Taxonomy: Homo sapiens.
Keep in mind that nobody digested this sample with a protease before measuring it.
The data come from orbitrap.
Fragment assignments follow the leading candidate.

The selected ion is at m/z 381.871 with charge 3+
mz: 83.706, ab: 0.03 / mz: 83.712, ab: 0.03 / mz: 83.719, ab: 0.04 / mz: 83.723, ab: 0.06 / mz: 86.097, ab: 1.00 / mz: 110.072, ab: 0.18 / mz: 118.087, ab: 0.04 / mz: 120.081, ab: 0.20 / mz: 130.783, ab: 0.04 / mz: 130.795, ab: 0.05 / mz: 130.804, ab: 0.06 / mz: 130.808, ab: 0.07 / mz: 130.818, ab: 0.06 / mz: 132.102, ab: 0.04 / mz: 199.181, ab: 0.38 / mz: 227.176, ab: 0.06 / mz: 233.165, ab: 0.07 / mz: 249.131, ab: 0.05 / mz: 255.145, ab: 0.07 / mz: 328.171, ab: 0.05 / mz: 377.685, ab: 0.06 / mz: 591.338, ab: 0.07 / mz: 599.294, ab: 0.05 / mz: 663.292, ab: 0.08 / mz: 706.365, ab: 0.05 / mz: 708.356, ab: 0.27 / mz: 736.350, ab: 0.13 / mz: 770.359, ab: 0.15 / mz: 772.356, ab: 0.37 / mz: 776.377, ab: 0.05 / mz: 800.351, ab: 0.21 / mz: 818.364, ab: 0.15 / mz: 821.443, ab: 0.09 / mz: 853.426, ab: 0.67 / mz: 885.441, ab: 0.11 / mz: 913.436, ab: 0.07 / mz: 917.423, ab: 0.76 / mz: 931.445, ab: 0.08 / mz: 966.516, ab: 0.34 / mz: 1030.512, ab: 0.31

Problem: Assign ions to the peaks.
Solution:
118.087  y1
255.145  y2
328.171  y5++
770.359  y6
917.423  y7
1030.512  y8
227.176  b2
591.338  y5-CH4SO
706.365  y6-CH4SO
853.426  y7-CH4SO
966.516  y8-CH4SO
199.181  a2
86.097  L/I immonium
110.072  H immonium
120.081  F immonium

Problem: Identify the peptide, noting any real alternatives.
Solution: LLFDRPM(+15.99)HV
Confidence: secure

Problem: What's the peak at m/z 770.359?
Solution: That's y6 at m/z 770.359, in other words the last 6 residues (DRPMHV), charge 1+.

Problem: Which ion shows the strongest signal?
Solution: At m/z 86.097 the ion is L/I immonium, which denotes the immonium ion of leucine or isoleucine.

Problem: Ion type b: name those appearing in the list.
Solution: b2.

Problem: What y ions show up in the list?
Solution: y1, y2, y5, y6, y7 and y8.